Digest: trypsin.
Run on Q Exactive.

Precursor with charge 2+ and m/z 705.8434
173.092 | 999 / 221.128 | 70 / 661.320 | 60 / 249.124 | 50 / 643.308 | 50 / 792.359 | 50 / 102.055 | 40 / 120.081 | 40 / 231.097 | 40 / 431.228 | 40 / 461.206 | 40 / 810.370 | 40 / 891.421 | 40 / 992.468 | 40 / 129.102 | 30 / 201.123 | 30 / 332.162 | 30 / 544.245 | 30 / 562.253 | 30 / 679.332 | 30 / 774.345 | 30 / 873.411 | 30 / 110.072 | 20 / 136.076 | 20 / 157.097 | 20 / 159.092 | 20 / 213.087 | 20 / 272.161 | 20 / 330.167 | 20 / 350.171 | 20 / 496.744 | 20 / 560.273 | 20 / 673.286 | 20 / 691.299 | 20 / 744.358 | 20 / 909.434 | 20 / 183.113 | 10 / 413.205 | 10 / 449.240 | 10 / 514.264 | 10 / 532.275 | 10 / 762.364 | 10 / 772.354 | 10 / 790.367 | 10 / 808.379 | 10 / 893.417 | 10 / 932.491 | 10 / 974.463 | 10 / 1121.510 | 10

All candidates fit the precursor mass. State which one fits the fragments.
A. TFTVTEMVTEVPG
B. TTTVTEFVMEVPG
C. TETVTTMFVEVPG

It is A, TFTVTEMVTEVPG. Matches (b and y ions) = 8 for A, 2 for B and 3 for C.

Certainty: 0.99
Ion assignments: 173.092 is y(2)+; 272.161 is y(3)+; 249.124 is b(2)+; 350.171 is b(3)+; 449.240 is b(4)+; 679.332 is b(6)+; 810.370 is b(7)+; 909.434 is b(8)+; 332.162 is b(3)-H2O+; 431.228 is b(4)-H2O+; 532.275 is b(5)-H2O+; 661.320 is b(6)-H2O+; 792.359 is b(7)-H2O+; 891.421 is b(8)-H2O+; 992.468 is b(9)-H2O+; 1121.510 is b(10)-H2O+; 221.128 is a(2)+; 183.113 is TV-H2O internal; 201.123 is TV internal; 213.087 is TE-H2O internal; 231.097 is TE internal; 330.167 is VTE internal; 461.206 is VTEM internal; 102.055 is Imm-E; 120.081 is Imm-F